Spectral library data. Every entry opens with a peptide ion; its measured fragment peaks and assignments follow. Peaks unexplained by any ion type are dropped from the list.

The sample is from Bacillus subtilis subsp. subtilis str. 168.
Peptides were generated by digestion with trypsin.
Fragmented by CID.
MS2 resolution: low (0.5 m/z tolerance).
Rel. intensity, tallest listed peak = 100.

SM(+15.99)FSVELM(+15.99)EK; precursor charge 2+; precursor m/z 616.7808
<peaks>
1) 235.0 (int. 31.1) "b2"
2) 382.2 (int. 15.1) "b3"
3) 423.2 (int. 26.0) "y3"
4) 451.2 (int. 10.4) "b4-H2O"
5) 536.2 (int. 16.9) "y4"
6) 550.3 (int. 35.7) "b5-H2O"
7) 551.2 (int. 14.6) "b5-H2O isotope"
8) 573.4 (int. 13.7) "y9(2+)"
9) 607.4 (int. 50.9) "precursor-H2O(2+)"
10) 665.3 (int. 84.1) "y5"
11) 666.4 (int. 11.5) "y5 isotope"
12) 697.3 (int. 10.8) "b6"
13) 764.4 (int. 36.2) "y6"
14) 765.3 (int. 11.1) "y6 isotope"
15) 810.4 (int. 15.8) "b7"
16) 851.4 (int. 90.0) "y7"
17) 852.5 (int. 13.6) "y7 isotope"
18) 957.5 (int. 9.8) "b8"
19) 980.5 (int. 13.5) "y8-H2O"
20) 998.5 (int. 100.0) "y8"
21) 999.5 (int. 60.3) "y8 isotope"
</peaks>
Confidence: 0.99

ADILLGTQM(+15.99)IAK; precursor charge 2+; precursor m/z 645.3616
<peaks>
1) 300.0 (int. 24.0) "b3"
2) 413.2 (int. 27.4) "b4"
3) 478.3 (int. 42.8) "y4"
4) 526.3 (int. 98.1) "b5"
5) 583.3 (int. 28.0) "b6"
6) 606.3 (int. 55.0) "y5"
7) 764.4 (int. 100.0) "y7"
8) 795.6 (int. 55.9) "b8-NH3"
9) 860.4 (int. 19.5) "y8-NH3"
</peaks>
Confidence: 0.99

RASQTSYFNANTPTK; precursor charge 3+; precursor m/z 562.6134
<peaks>
1) 315.2 (int. 6.7) "b3"
2) 345.1 (int. 23.0) "y3"
3) 388.8 (int. 7.5) "b7-H2O(2+)"
4) 443.2 (int. 5.2) "b4"
5) 446.9 (int. 66.0) "y8(2+)"
6) 462.3 (int. 11.8) "b8-H2O(2+)"
7) 471.3 (int. 7.1) "b8(2+)"
8) 519.4 (int. 100.0) "b9-H2O(2+) or y9-H2O(2+)"
9) 528.7 (int. 25.3) "y9(2+) or b9(2+)"
10) 542.3 (int. 9.8) "y5-H2O"
11) 614.3 (int. 15.2) "b6-NH3 or y6-NH3"
12) 631.4 (int. 37.0) "y6 or b6"
13) 662.6 (int. 23.9) "b12-H2O(2+)"
14) 728.4 (int. 18.7) "y7-NH3"
15) 745.5 (int. 44.8) "y7"
16) 794.5 (int. 57.6) "b7"
17) 795.4 (int. 21.2) "b7 isotope"
18) 875.5 (int. 9.9) "y8-NH3"
19) 892.5 (int. 32.6) "y8"
</peaks>
Confidence: 0.99

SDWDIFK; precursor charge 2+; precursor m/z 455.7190
<peaks>
1) 203.0 (int. 26.2) "b2"
2) 294.4 (int. 8.4) "y2"
3) 371.2 (int. 4.7) "b3-H2O"
4) 407.4 (int. 11.6) "y3"
5) 412.1 (int. 10.7) "y6(2+)"
6) 446.9 (int. 46.3) "precursor-H2O(2+)"
7) 522.4 (int. 8.2) "y4"
8) 617.3 (int. 7.6) "b5"
9) 618.3 (int. 3.0) "b5 isotope"
10) 708.4 (int. 100.0) "y5"
11) 709.5 (int. 40.0) "y5 isotope"
12) 746.5 (int. 3.0) "b6-H2O"
</peaks>
Confidence: 0.95